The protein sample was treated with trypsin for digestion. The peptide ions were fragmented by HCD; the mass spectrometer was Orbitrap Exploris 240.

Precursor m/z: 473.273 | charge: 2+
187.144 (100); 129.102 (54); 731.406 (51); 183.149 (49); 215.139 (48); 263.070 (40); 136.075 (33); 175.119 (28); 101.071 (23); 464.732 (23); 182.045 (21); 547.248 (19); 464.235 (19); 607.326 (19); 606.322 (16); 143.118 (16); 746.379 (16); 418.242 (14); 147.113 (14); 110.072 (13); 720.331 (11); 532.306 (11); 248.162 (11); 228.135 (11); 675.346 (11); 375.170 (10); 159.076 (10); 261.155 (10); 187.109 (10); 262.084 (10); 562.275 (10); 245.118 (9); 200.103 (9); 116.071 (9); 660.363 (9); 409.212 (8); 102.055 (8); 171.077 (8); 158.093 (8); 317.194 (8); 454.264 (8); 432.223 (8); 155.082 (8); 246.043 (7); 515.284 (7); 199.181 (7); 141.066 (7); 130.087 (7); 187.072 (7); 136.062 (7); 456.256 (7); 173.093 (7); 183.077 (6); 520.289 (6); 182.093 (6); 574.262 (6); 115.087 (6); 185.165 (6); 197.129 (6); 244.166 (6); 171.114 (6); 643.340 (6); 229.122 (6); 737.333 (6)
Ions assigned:
| m/z | ion |
|---|---|
| 147.113 | y1 +K |
| 248.162 | y2 +T |
| 532.306 | y5 +QGV |
| 660.363 | y6 +Q |
| 731.406 | y7 +A |
| 215.139 | b2 +TL |
| 129.102 | y1-H2O |
| 130.087 | y1-NH3 |
| 515.284 | y5-NH3 |
| 643.340 | y6-NH3 |
| 197.129 | b2-H2O |
| 187.144 | a2 |
| 101.071 | imm Q |
Putative peptide: TLAQQGVTK [firm, 99%]
PTMs: none | Monoisotopic mass: 944.5291 Da | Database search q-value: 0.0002 | Precursor neutral mass: 944.531 Da | Order not fixed by the main ion series: T1-L2, Q5-V7